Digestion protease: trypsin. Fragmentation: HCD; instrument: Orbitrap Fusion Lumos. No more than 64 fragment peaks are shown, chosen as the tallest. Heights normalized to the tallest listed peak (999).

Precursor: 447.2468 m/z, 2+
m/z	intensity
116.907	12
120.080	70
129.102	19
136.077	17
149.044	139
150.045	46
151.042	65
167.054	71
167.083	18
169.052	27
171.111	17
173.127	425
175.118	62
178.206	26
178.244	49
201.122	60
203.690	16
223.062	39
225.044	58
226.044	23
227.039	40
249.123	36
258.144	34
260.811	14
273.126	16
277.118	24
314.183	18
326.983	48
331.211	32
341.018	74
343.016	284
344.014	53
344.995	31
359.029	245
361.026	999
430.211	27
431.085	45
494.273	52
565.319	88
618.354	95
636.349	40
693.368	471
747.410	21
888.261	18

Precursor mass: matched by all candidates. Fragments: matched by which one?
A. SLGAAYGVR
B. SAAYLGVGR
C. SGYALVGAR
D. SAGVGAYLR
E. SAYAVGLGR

The answer is A.

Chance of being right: 99%
Fragment matches:
ion	m/z
imm(Y)	136.077
a2	173.127
y1	175.118
b2	201.122
b3	258.144
y3-NH3	314.183
y3	331.211
y4	494.273
y5	565.319
y6	636.349
y7	693.368